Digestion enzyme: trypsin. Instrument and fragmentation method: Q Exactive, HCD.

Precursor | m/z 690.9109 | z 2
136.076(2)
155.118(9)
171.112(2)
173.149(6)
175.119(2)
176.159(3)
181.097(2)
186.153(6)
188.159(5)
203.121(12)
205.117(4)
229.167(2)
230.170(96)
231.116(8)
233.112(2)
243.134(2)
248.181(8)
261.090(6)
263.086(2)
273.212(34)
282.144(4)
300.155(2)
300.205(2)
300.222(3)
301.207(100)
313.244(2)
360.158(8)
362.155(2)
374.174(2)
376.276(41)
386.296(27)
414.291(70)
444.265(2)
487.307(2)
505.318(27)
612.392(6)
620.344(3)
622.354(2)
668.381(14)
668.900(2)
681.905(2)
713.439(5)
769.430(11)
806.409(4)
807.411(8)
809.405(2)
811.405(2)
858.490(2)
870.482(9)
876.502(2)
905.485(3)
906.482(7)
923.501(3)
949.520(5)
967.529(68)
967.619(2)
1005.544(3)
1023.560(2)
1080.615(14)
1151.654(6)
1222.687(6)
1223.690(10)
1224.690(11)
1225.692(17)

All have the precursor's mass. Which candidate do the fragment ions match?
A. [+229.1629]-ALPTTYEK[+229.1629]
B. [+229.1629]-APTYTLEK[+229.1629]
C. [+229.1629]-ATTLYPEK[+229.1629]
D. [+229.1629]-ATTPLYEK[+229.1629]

[+229.1629]-ALPTTYEK[+229.1629], listed as A. Number of matched b and y ions: 13 for A, 6 for B, 6 for C and 8 for D.

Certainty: high
Matched peaks:
376.28,y1+
505.32,y2+
668.38,y3+
769.43,y4+
870.48,y5+
967.53,y6+
1080.62,y7+
301.21,b1+
414.29,b2+
612.39,b4+
713.44,b5+
876.50,b6+
1005.54,b7+
487.31,y2-H2O+
949.52,y6-H2O+
858.49,b6-H2O+
273.21,a1+
386.30,a2+
681.91,precursor-H2O++
282.14,internal-PTT-H2O
300.16,internal-PTT
136.08,Y immonium
230.17,intact tag